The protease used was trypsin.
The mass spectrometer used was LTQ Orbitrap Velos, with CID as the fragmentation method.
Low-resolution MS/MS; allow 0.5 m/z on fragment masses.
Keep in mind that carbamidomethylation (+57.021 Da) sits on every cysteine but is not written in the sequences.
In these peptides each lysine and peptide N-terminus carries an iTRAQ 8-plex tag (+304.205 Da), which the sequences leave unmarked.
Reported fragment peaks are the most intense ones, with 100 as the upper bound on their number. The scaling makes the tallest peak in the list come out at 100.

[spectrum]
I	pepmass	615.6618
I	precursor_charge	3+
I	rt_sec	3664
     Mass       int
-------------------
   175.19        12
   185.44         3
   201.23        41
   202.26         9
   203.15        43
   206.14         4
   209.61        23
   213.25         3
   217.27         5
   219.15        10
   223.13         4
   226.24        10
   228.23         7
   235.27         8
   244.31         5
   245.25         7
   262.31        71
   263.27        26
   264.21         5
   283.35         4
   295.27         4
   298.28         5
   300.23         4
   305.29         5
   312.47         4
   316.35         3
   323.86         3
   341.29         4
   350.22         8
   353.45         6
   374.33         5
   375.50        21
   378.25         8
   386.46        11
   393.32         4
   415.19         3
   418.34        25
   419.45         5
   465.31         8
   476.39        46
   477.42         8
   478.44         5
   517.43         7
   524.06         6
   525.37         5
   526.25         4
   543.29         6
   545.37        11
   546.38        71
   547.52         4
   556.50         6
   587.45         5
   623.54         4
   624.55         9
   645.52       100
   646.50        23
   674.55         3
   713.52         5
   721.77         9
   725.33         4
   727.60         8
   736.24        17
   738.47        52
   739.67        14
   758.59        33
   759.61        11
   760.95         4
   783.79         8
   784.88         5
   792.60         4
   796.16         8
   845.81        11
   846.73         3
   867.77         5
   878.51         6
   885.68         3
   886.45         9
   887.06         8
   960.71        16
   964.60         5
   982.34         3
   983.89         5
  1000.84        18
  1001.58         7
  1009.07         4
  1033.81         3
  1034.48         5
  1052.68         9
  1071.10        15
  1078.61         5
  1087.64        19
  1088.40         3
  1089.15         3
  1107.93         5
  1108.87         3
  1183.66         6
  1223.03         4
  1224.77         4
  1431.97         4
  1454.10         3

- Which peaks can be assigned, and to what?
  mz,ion
175.19,y1 +R
262.31,y2 +S
375.50,y3 +L
476.39,y4 +T
623.54,y5 +M[+15.9949]
738.47,y6 +D
1087.64,y9 +SDF
418.34,b1 +L
546.38,b2 +Q
645.52,b3 +V
758.59,b4 +I
960.71,b6 +SD
736.24,b10 2+
792.60,b11 2+ +L
244.31,y2-H2O
245.25,y2-NH3
1183.66,y10-NH3
545.37,b7-H2O 2+
419.45,b1 M+1
477.42,y4 M+1
547.52,b2 M+1
646.50,b3 M+1
739.67,y6 M+1
759.61,b4 M+1

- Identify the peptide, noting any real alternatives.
    LQVISDFDM[+15.9949]TLSR	high

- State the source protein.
  7-methylguanosine phosphate-specific 5'-nucleotidase (Nt5c3b, Q6AYP7, Rattus norvegicus), residues 36 to 48 (other genes whose proteins hold it: 1).